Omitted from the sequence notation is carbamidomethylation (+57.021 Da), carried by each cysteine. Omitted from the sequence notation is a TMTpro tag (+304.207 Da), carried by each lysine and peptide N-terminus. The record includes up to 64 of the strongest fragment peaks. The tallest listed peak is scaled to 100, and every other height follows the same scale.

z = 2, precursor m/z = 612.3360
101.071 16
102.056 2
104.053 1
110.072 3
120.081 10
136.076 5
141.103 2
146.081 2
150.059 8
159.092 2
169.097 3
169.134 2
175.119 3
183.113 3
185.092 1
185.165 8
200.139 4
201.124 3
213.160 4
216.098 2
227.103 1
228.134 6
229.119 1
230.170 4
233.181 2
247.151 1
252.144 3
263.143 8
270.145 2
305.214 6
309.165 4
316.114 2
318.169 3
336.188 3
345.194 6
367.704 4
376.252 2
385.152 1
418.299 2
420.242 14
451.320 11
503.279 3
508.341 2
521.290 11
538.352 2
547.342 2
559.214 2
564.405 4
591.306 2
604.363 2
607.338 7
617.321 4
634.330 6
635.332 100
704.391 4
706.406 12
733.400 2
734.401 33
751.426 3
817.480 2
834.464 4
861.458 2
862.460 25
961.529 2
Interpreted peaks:
150.059  y1
263.143  y2
420.242  b1
521.290  b2
635.332  b3
734.401  b4
862.460  b5
961.529  b6
503.279  b2-H2O
617.321  b3-H2O
607.338  a3
706.406  a4
834.464  a5
185.165  int(VL-CO)
200.139  int(VQ-CO)
213.160  int(VL)
216.098  int(TN)
228.134  int(VQ)
101.071  imm(Q)
104.053  imm(M)
305.214  cleaved tag
Rank 1: DTNVQVLM
Conf.: 99%
Mods: only the fixed ones | Elemental formula: C46[13C]7H91N11[15N]2O17S | Calculated mass: 1222.6552 Da | Precursor mass error: +1.8 ppm | Share of listed intensity explained: 69% | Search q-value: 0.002 | Source protein: Protein arginine N-methyltransferase 5 (PRMT5, O14744) | Taxon: Homo sapiens | Neutral mass: 1222.657 Da | Order not shown by the fragments: none

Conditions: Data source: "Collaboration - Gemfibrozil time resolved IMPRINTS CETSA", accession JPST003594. The sample comes from Homo sapiens. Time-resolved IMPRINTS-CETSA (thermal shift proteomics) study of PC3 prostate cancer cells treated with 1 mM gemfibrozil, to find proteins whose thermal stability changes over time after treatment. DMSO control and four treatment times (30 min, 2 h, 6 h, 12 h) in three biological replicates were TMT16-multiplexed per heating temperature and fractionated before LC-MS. Conditions of this sample: strain: PC3; fraction: 5. Proteolysis: trypsin. Recorded with HCD fragmentation (instrument: Q Exactive).